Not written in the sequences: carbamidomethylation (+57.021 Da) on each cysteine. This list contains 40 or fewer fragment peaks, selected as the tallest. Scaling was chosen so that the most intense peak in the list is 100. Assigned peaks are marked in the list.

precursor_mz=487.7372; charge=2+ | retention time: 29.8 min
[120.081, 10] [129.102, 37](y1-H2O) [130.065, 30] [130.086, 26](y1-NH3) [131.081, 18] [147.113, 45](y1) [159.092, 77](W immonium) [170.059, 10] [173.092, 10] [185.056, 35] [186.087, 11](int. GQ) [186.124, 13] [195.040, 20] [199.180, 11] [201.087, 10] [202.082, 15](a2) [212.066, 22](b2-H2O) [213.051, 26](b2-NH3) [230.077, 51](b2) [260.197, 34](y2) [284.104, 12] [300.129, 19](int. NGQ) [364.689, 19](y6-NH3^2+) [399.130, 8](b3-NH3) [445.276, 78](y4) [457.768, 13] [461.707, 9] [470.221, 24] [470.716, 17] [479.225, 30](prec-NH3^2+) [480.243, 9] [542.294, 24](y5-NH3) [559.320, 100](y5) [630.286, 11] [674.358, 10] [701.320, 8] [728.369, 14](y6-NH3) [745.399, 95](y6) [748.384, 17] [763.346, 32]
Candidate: DNWNGQLK
How sure: 0.99
Calculated monoisotopic mass: 973.4617 Da
Explained intensity: 69%
Cleavages seen: 5 of 7
Source protein: Transient receptor potential cation channel subfamily M member 8 (TRPM8, Q7Z2W7)
Protein positions: 424-431
Protein's organism: Homo sapiens

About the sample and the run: Sample source (organism): Homo sapiens. Cleaved with trypsin. Fragmentation = HCD.